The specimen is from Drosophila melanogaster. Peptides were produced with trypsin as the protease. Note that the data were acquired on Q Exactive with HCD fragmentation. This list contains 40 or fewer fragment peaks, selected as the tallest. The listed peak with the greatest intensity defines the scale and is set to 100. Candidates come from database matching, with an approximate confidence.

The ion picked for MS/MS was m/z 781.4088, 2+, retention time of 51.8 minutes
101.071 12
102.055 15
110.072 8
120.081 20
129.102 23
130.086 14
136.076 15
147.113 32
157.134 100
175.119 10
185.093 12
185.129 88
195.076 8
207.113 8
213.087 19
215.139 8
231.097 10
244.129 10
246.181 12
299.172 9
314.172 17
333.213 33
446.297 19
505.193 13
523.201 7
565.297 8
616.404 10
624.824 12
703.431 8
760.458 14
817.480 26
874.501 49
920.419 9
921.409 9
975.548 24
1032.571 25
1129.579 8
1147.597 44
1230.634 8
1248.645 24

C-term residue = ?
Lysine [K].

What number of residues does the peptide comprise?
It contains 17 residues.

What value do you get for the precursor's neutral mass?
M = (m/z − 1.00728) × 2 = 1560.803 Da.

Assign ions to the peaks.
147.11 (y1) | 246.18 (y2) | 333.21 (y3) | 446.30 (y4) | 616.40 (y6) | 703.43 (y7) | 760.46 (y8) | 817.48 (y9) | 874.50 (y10) | 975.55 (y11) | 1032.57 (y12) | 1147.60 (y13) | 1248.65 (y14) | 624.82 (y14(2+)) | 185.13 (b2) | 314.17 (b3) | 129.10 (y1-H2O) | 130.09 (y1-NH3) | 1129.58 (y13-H2O) | 565.30 (y13-H2O(2+)) | 1230.63 (y14-H2O) | 157.13 (a2) | 213.09 (internal ET-H2O) | 231.10 (internal ET) | 102.06 (imm. E)

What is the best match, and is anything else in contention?
ALETN[+0.9840]GTGGGSGLLSVK
Confidence in the match: 0.99

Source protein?
RNA cytidine acetyltransferase (l(1)G0020, Q9W3C1), residues 950 to 966.

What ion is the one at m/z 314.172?
The peak at m/z 314.172 comes from b3, that is, the first 3 residues (ALE), charge 1+.

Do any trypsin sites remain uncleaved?
Zero missed sites.

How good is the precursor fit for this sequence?
The deviation from the calculated m/z of 781.4070 is +2.3 ppm.